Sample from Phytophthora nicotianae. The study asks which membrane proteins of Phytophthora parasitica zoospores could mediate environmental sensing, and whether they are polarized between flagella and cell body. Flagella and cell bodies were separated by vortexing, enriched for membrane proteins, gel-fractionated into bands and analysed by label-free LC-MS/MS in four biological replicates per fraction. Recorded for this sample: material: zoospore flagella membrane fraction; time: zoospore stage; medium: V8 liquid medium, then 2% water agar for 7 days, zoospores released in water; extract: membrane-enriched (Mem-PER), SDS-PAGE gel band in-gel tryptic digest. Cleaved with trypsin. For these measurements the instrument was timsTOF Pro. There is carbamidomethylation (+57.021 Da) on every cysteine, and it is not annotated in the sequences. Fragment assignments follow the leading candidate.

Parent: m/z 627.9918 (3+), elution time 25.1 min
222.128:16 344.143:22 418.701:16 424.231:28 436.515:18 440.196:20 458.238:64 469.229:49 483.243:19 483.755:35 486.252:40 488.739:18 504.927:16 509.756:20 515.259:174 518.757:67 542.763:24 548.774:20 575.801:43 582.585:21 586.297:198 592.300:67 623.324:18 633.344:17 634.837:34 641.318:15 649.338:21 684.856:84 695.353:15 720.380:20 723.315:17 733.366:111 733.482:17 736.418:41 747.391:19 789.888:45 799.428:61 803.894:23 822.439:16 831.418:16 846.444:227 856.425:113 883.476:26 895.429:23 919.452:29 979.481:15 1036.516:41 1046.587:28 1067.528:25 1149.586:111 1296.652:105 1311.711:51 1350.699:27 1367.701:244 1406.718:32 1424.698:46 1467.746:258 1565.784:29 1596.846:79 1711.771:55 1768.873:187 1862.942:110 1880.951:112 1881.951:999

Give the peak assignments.
parent at 1881.951, y14 at 1467.746, b13 at 1367.701, y8 at 846.444, y6 at 586.297, y17 at 1768.873, y5 at 515.259, y16++ at 856.425, y7 at 733.366, b11 at 1149.586, b12 at 1296.652, y13++ at 684.856, b10++ at 518.757, y4 at 458.238, b9++ at 469.229, b14 at 1424.698, b16++ at 789.888, b10 at 1036.516, b14-H2O at 1406.718, y13-H2O at 1350.699, b10-H2O++ at 509.756, b8++ at 418.701

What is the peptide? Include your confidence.
LGDEVGQHTVLFAGPGER
Assignment confidence: almost certain, 99%
Other contenders: -

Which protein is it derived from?
Nephrocystin-4 (AM588_10008311, A0A0W8DEI9), residues 582 to 599; it is shared, with other genes numbering 3.

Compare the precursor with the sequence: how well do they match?
The calculated value is m/z 627.9866, and the resulting error is +8.2 ppm.

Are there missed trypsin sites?
No missed cleavages.

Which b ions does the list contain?
b8, b9, b10, b11, b12, b13, b14 and b16.